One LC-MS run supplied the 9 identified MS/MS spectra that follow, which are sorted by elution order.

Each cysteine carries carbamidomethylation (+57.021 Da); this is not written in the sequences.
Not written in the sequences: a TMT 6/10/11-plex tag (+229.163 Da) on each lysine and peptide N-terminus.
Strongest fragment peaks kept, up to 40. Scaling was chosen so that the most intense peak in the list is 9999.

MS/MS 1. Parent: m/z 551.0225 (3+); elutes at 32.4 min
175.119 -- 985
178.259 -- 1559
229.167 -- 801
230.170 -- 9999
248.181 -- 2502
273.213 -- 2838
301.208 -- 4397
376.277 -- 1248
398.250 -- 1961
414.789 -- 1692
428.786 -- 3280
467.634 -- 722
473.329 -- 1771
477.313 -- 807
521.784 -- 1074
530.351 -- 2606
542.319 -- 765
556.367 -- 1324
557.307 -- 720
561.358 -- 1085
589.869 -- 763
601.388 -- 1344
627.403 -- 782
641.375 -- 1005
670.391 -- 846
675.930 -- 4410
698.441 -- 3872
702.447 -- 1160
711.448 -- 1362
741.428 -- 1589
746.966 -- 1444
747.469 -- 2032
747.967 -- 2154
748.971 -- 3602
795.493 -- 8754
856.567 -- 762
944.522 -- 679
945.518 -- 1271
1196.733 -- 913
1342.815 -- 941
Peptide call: APTKPPAGPK
Confidence: firm
Fragment annotation:
230.17,tag ion
273.21,a1
301.21,b1
376.28,y1
398.25,y6^2+
428.79,b4^2+
473.33,y2
477.31,b5^2+
530.35,y3
556.37,int. PTK
561.36,b7^2+
589.87,b8^2+
601.39,y4
627.40,y8^2+
675.93,y9^2+
698.44,y5
795.49,y6
856.57,b4

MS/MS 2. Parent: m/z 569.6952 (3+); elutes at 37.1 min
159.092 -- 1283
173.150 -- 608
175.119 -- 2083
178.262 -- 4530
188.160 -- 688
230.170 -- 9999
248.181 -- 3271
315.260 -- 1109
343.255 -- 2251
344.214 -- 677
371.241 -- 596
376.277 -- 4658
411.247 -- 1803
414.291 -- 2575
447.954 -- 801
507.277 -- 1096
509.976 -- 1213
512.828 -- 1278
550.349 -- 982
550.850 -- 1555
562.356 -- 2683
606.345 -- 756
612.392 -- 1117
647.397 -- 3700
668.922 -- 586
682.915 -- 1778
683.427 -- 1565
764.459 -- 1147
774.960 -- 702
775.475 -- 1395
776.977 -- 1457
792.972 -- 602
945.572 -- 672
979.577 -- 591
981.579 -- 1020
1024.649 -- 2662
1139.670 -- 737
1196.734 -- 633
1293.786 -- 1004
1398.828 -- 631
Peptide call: LAPTAPAQKPVR
Confidence: firm
Fragment annotation:
175.12,y1
230.17,tag ion
315.26,a1
343.26,b1
371.24,y3
414.29,b2
512.83,y7^2+
612.39,b4
647.40,y10^2+
668.92,b9^2+
682.92,y11^2+
683.43,b5
979.58,b8
1024.65,y7
1196.73,y9
1293.79,y10

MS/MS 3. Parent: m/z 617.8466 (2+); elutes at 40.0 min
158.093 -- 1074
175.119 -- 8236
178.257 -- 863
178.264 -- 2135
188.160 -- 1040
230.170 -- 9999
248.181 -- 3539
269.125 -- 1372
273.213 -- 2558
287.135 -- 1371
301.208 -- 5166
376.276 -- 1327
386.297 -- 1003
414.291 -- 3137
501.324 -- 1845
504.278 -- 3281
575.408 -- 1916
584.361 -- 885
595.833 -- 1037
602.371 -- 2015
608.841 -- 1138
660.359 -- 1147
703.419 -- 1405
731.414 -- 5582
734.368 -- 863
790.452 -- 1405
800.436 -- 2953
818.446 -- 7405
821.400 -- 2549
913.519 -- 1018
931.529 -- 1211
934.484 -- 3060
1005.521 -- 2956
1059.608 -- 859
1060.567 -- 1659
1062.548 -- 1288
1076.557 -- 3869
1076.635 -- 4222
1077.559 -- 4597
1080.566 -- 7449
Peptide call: ALSTESIER
Confidence: firm
Fragment annotation:
158.09,y1-17
175.12,y1
230.17,tag ion
273.21,a1
287.14,y2-17
301.21,b1
386.30,a2
414.29,b2
501.32,b3
504.28,y4
584.36,b4-18
602.37,b4
608.84,prec-18^2+
703.42,a5
731.41,b5
734.37,y6
790.45,a6
800.44,b6-18
818.45,b6
821.40,y7
913.52,b7-18
931.53,b7
934.48,y8
1060.57,b8

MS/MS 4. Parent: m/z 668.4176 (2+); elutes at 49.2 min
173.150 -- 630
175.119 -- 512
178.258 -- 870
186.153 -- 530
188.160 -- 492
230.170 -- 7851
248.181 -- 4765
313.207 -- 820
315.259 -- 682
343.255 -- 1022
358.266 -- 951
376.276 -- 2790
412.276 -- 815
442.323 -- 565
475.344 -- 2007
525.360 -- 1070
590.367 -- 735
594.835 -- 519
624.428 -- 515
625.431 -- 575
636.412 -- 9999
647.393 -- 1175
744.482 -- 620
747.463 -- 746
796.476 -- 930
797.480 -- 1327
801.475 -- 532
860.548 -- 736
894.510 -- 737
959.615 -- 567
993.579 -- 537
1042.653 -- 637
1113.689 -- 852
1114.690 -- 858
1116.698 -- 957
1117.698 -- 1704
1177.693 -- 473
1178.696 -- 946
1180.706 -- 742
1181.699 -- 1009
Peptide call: LVSSSLGSK
Confidence: good
Fragment annotation:
230.17,tag ion
315.26,a1
343.26,b1
358.27,y1-18
376.28,y1
442.32,b2
894.51,y7
993.58,y8

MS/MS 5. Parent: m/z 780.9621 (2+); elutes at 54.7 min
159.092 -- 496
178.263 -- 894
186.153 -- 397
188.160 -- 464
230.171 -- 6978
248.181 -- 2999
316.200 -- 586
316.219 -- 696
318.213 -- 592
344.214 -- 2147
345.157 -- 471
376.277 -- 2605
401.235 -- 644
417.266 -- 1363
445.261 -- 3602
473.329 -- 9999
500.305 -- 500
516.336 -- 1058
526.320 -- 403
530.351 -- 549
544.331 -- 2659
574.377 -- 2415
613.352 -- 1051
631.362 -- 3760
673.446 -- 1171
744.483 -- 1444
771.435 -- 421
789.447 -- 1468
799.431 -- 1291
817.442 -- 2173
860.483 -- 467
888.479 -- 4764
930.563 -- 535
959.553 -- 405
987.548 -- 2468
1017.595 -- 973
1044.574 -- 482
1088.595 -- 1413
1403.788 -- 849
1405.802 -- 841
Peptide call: NTVSWAVTPK
Confidence: firm
Fragment annotation:
159.09,immonium W
230.17,tag ion
316.22,a1
344.21,b1
345.16,int. SWA
376.28,y1
417.27,a2
445.26,b2
473.33,y2
516.34,a3
526.32,b3-18
544.33,b3
574.38,y3
613.35,b4-18
631.36,b4
673.45,y4
744.48,y5
789.45,a5
799.43,b5-18
817.44,b5
860.48,a6
888.48,b6
930.56,y6
959.55,a7
987.55,b7
1017.60,y7
1088.60,b8

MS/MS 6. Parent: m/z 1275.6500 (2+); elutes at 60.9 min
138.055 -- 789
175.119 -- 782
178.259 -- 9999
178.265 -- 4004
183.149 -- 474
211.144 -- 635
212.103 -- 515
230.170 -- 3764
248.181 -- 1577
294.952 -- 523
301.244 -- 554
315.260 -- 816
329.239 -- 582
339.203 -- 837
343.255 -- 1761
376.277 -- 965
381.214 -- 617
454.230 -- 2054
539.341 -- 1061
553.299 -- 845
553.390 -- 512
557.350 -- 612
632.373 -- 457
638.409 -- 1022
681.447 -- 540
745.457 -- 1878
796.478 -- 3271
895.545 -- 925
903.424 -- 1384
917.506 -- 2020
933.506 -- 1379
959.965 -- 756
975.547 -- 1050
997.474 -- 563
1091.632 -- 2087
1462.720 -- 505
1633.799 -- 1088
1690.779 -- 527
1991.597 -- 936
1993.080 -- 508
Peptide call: VIDRFDEGEVEDGDLAVSSIR
Confidence: good
Fragment annotation:
175.12,y1
230.17,tag ion
301.24,a1
329.24,b1
539.34,b3-18
557.35,b3
632.37,y6
745.46,y7
903.42,b14^2+
917.51,y9
959.97,b15^2+
975.55,b6
997.47,y18^2+
1633.80,b12

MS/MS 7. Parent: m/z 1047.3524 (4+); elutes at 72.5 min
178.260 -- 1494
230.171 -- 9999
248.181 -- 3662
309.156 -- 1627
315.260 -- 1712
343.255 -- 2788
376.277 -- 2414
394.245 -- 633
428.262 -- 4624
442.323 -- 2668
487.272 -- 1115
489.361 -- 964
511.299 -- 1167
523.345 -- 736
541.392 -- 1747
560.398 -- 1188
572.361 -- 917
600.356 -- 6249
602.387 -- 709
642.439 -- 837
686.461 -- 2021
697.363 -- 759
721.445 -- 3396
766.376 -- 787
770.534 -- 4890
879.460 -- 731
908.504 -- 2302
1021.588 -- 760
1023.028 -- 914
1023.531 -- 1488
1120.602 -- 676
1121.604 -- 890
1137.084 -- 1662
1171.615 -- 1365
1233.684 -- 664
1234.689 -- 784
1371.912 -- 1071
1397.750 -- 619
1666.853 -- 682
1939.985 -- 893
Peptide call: IVVTGNNEDISFSRPADLDLIQSTPFKPLALK
Confidence: good
Fragment annotation:
230.17,tag ion
315.26,a1
343.26,b1
376.28,y1
442.32,b2
489.36,y2
541.39,b3
560.40,y3
602.39,int. PFK
642.44,b4
686.46,y8^2+
770.53,y5
1023.03,b17^2+
1023.53,b17^2+ isotope
1137.08,b19^2+
1171.62,b9
1371.91,y8

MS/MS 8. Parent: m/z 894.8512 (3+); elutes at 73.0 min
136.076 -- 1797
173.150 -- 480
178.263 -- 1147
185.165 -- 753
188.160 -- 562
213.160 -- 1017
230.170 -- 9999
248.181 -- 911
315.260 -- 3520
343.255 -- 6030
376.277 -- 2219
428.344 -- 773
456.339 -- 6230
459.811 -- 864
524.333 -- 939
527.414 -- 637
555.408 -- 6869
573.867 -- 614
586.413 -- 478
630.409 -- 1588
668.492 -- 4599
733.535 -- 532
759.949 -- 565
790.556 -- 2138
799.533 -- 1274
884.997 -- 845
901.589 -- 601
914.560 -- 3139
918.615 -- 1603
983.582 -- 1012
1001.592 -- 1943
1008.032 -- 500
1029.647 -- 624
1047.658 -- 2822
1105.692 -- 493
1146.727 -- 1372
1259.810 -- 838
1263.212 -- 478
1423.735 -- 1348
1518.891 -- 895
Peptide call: IIVIMDSYGSDLVEQGKK
Confidence: firm
Fragment annotation:
136.08,immonium Y
185.17,int. IV-28
213.16,int. IV
230.17,tag ion
315.26,a1
343.26,b1
376.28,y1
428.34,a2
456.34,b2
459.81,y4^2+
524.33,y5^2+
527.41,a3
555.41,b3
573.87,y6^2+
630.41,y7^2+
668.49,b4
733.54,y2
759.95,y10^2+
790.56,y3
799.53,b5
885.00,y12^2+
901.59,y4-17
914.56,b6
918.62,y4
983.58,b7-18
1001.59,b7
1008.03,y14^2+
1029.65,y5-18
1047.66,y5
1146.73,y6
1259.81,y7
1423.74,b11
1518.89,y10

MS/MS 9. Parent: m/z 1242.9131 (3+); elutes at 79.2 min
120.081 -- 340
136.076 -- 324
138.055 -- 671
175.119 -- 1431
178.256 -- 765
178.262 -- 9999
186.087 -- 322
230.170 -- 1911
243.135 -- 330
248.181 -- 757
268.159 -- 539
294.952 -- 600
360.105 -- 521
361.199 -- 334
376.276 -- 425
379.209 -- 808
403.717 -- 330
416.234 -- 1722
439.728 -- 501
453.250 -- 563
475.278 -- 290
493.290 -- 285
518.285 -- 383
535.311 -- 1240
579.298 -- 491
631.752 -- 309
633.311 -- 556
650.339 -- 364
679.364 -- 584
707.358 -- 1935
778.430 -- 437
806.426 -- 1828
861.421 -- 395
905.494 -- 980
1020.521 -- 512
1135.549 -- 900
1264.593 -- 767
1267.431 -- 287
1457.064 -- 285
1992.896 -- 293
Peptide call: ADYQVVDDEIEANVEEIEANEEDIDDGFRR
Confidence: good
Fragment annotation:
120.08,immonium F
136.08,immonium Y
175.12,y1
186.09,int. AN
230.17,tag ion
243.14,int. EI
268.16,y4^2+
360.11,int. DDE
361.20,int. GFR
416.23,b2
439.73,y7^2+
518.29,y4-17
535.31,y4
579.30,b3
633.31,y5-17
650.34,y5
679.36,a4
707.36,b4
778.43,a5
806.43,b5
861.42,y7-17
905.49,b6
1020.52,b7
1135.55,b8
1264.59,b9

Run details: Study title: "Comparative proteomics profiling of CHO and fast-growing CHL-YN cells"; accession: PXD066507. Sample source (organism): Cricetulus griseus. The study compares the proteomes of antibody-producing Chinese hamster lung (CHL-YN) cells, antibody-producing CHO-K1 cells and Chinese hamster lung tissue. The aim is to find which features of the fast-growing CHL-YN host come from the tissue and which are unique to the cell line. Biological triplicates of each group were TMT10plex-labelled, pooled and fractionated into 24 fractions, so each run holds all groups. Sample conditions: tmt channels: CHO-K1-IgG cells, CHL-YN-IgG cells, lung tissue (triplicates); fraction: 24. Proteins were digested with trypsin. Setup: Orbitrap Fusion Lumos, HCD.